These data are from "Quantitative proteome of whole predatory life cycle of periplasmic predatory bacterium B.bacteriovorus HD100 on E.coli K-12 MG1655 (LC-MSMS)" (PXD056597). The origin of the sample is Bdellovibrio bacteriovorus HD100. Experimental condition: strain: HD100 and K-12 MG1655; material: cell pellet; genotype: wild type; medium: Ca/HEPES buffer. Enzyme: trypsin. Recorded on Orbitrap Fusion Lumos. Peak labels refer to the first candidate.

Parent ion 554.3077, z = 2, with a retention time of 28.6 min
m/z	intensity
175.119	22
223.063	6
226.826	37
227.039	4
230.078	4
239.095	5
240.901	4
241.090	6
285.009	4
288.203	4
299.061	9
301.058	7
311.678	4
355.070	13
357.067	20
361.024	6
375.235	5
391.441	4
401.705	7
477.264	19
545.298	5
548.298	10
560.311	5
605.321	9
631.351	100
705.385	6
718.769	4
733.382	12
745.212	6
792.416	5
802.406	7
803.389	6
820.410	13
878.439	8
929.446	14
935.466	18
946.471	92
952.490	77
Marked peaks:
175.119: y1
288.203: y2
375.235: y3
477.264: b2
545.298: parent-H2O²⁺
548.298: b3
560.311: y5
605.321: b4
631.351: y6
705.385: a5
733.382: b5
792.416: a6
802.406: b6-H2O
803.389: b6-NH3
820.410: b6
Likeliest peptide: [TMTpro]-GDAGQSIR
Match confidence: secure, 99%
Elemental formula: C39[13C]7H79N13[15N]2O16 | Theoretical neutral mass: 1106.6005 Da | Precursor mass error: +0.3 ppm | Cleavages seen: 6 of 7 | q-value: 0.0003 | Protein's organism: Bdellovibrio bacteriovorus | Measured neutral mass: 1106.601 Da | Order taken from the database: G1-D2